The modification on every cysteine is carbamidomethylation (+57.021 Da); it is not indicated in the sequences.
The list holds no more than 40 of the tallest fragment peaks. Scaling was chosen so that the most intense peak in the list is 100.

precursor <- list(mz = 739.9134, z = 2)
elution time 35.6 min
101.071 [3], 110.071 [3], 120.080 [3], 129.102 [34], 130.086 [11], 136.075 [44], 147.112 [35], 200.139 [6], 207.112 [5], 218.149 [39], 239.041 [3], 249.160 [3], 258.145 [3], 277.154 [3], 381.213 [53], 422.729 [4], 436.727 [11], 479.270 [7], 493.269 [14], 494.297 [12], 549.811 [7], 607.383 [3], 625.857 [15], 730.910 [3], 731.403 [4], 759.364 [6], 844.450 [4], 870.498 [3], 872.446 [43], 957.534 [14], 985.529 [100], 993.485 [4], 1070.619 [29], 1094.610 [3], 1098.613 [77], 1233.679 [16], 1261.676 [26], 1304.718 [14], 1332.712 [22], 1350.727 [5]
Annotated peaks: 985.529 [b9], 1098.613 [b10], 381.213 [y3], 136.075 [imm(Y)], 872.446 [b8], 218.149 [y2], 147.112 [y1], 129.102 [y1-H2O], 1070.619 [a10], 1261.676 [b11], 1332.712 [b12], 1233.679 [y11-NH3], 625.857 [y11²⁺], 957.534 [a9], 1304.718 [a12], 493.269 [b9²⁺], 494.297 [y4], 130.086 [y1-NH3], 436.727 [b8²⁺], 549.811 [b10²⁺], 759.364 [b7], 200.139 [y2-H2O], 844.450 [a8], 731.403 [prec-NH3²⁺], 607.383 [y5], 258.145 [SGL internal], 277.154 [IY internal], 730.910 [prec-H2O²⁺], 249.160 [IY-CO internal], 1094.610 [y10]
Ranking:
1) LDRETSGLLIYAK (99%)
Calculated mass: 1477.8140 Da
Precursor error: -1.2 ppm
Matched intensity: 94%
Backbone bonds with an ion: 8 of 12
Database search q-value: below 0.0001
Order not shown by the fragments: L1-D2, E4-G7

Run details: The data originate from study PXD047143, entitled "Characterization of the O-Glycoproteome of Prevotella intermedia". The sample comes from Prevotella intermedia ATCC 25611 = DSM 20706. Digestion: trypsin. Data acquired on Orbitrap Fusion Lumos.